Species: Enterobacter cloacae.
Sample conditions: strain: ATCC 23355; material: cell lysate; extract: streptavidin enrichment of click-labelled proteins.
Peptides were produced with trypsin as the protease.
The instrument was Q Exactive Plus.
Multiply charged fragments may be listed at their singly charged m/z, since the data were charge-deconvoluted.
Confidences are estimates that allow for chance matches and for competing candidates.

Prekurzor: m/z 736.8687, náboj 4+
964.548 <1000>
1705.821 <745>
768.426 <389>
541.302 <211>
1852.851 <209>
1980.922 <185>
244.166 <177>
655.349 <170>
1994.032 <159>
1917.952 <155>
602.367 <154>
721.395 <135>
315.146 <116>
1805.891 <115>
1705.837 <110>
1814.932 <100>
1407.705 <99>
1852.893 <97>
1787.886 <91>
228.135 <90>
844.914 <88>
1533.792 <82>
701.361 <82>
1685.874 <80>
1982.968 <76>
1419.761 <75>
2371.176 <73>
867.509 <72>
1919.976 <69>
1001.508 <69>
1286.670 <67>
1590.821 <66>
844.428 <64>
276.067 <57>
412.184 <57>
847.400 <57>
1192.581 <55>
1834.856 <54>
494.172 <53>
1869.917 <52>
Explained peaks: y2 244.166 | y5 541.302 | y6 655.349 | y7 768.426 | y8 867.509 | y9 964.548 | b2 315.146 | b13 1533.792 | b14 1590.821 | b15 1705.821 | b16 1852.851 | b17 1980.922 | b12-NH3²⁺ 701.361 | b15-NH3²⁺ 844.914 | b16-H2O 1834.856 | int(IN) 228.135 | int(NPAE) 412.184
Call: WQAKPILEHSVEDGDM[Oxidation]QPVINPAEPK
Estimated confidence: strong
Molecular formula: C130H202N34O42S
Error: +0.7 ppm
Share of listed intensity explained: 65%
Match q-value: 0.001
Residues the ladder does not order: W1-Q2, A3-D13, P22-E24, P25-K26